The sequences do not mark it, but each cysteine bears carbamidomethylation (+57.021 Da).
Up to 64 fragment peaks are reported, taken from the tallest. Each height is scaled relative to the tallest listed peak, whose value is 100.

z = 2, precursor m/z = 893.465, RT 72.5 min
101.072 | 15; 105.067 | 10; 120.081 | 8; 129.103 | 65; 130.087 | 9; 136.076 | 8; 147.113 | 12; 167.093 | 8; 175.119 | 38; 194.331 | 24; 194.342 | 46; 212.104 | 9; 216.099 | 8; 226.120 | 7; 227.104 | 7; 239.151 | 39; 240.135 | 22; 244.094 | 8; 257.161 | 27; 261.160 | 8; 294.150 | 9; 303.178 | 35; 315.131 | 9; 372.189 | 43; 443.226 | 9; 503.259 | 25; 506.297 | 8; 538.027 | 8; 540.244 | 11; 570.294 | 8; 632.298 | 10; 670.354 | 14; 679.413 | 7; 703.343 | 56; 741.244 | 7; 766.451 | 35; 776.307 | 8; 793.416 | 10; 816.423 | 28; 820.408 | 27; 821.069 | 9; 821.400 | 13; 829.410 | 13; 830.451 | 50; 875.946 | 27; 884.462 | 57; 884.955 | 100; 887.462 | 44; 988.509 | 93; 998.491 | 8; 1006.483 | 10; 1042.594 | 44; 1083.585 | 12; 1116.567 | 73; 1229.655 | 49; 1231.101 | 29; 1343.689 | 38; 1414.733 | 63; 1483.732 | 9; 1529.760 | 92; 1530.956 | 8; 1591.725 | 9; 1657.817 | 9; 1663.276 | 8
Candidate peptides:
#1 KQN[Deamidated]ANLQTAIAEAEQR (secure)
Mods: deamidation on N3 | Elemental formula: C73H124N24O28 | Monoisotopic mass: 1784.9017 Da | Protein's organism: Homo sapiens | Precursor neutral mass: 1784.915 Da | Stretches of unproven order: A13-E14
Fragment annotation: y1 175.119; y2 303.178; y4 503.259; y5 632.298; y6 703.343; y7 816.423; y8 887.462; y9 988.509; y10 1116.567; y11 1229.655; y12 1343.689; y13 1414.733; y14 1529.760; y15 1657.817; y15^2+ 829.410; b2 257.161; b3 372.189; b4 443.226; b6 670.354; b10 1083.585; b14 1483.732; y15-H2O^2+ 820.408; b2-H2O 239.151; b2-NH3 240.135; b5-NH3 540.244; parent-H2O^2+ 884.462; parent-NH3^2+ 884.955; int. QN[Deamidated]-CO 216.099; int. QN[Deamidated] 244.094; int. QN[Deamidated]A 315.131; Q immonium 101.072

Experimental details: The origin of the sample is Homo sapiens. Experimental condition: material: saliva; clinical group: healthy. Proteins were cut into peptides with trypsin. The technique used to fragment the peptides was HCD.